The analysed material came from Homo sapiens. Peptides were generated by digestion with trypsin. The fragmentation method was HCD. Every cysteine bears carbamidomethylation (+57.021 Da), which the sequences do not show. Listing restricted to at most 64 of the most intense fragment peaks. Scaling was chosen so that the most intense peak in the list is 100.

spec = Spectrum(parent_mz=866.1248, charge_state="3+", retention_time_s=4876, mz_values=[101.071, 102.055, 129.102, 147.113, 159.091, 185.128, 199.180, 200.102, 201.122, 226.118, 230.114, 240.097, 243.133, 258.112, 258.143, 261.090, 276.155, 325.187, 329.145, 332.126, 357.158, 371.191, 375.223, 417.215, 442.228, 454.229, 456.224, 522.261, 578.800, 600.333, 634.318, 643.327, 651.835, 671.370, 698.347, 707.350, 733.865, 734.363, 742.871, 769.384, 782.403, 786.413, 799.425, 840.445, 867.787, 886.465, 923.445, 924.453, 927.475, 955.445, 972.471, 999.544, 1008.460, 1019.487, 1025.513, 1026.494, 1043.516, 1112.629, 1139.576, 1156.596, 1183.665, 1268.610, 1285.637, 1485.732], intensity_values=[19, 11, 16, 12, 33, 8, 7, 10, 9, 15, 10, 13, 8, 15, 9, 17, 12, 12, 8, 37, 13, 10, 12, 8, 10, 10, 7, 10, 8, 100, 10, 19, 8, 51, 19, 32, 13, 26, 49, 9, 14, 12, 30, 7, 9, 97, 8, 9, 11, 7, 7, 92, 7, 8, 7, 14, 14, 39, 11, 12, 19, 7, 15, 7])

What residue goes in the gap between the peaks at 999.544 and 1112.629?
Gap: 113.085 | Match: leucine or isoleucine (L/I) | Residue mass: 113.084

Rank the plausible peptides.
QTWKLEGEALEQAIISQAPQVEK [99%]

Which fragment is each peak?
101.071 -> a1, 102.055 -> immonium E, 129.102 -> y1-H2O, 147.113 -> y1, 159.091 -> immonium W, 185.128 -> internal AL, 200.102 -> internal QA, 201.122 -> internal IS, 226.118 -> internal PQ, 230.114 -> b2, 243.133 -> internal LE, 258.143 -> y2-H2O, 276.155 -> y2, 325.187 -> internal PQV, 329.145 -> internal EQA, 371.191 -> internal LEQ, 375.223 -> y3, 442.228 -> internal ALEQ, 454.229 -> internal PQVE, 522.261 -> b9++, 578.800 -> b10++, 600.333 -> y5, 634.318 -> b11-H2O++, 643.327 -> b11++, 671.370 -> y6, 698.347 -> b12-H2O++, 707.350 -> b12++, 733.865 -> b13-H2O++, 734.363 -> b13-NH3++, 742.871 -> b13++, 769.384 -> b6-NH3, 782.403 -> y7-NH3, 786.413 -> b6, 799.425 -> y7, 886.465 -> y8, 955.445 -> b8-NH3, 972.471 -> b8, 999.544 -> y9, 1025.513 -> b9-H2O, 1026.494 -> b9-NH3, 1043.516 -> b9, 1112.629 -> y10, 1139.576 -> b10-NH3, 1156.596 -> b10, 1183.665 -> y11, 1268.610 -> b11-NH3, 1285.637 -> b11

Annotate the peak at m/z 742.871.
For m/z 742.871, the assignment is b13++: the first 13 residues (QTWKLEGEALEQA), charge 2+.

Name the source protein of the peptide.
Tyrosine-protein kinase ZAP-70 (ZAP70, P43403), residues 129 to 151.

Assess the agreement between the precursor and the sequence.
The calculated m/z is 866.1254, so the error is -0.7 ppm.